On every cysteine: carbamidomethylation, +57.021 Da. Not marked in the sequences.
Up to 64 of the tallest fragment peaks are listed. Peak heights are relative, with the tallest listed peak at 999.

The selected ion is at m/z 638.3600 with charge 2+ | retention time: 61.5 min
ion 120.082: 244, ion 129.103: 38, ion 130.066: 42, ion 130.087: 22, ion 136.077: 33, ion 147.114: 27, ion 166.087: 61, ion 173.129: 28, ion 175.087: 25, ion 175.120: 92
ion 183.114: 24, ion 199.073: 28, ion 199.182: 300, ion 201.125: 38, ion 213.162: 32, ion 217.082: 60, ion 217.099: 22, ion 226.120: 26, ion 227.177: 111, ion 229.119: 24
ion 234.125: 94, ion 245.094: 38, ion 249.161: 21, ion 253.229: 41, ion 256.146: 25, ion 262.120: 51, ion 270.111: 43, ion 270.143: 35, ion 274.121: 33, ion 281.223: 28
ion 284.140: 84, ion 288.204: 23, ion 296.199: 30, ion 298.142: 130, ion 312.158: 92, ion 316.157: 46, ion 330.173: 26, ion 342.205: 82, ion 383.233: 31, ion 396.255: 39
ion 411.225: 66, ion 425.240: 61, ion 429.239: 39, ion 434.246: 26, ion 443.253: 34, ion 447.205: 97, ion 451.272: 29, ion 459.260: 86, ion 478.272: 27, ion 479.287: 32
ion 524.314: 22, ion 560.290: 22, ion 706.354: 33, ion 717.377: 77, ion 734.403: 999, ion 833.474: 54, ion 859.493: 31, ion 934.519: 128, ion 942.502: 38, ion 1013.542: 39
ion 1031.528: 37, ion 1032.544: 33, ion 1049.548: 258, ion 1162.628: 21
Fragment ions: y1 at 175.120 | y2 at 288.204 | y3 at 451.272 | y5 at 734.403 | y6 at 833.474 | y7 at 934.519 | y8 at 1049.548 | y9 at 1162.628 | b2 at 227.177 | b3 at 342.205 | b4 at 443.253 | y3-NH3 at 434.246 | y5-NH3 at 717.377 | y8-H2O at 1031.528 | b4-H2O at 425.240 | b5-H2O at 524.314 | a2 at 199.182 | TV-CO internal at 173.129 | TV-H2O internal at 183.114 | DT-H2O internal at 199.073 | TV internal at 201.125 | DT internal at 217.082 | LD internal at 229.119 | PW-CO internal at 256.146 | PW internal at 284.140 | LDTV internal at 429.239 | PWY internal at 447.205 | PWYL internal at 560.290 | Y immonium at 136.077
Interpretation: LLDTVPWYLR (99%)
Elemental formula: C62H94N14O15 | Theoretical neutral mass: 1274.7023 Da | Cleavages seen: 8 of 9 | Precursor neutral mass: 1274.705 Da

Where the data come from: Sample origin: Homo sapiens. Dissociation method: HCD.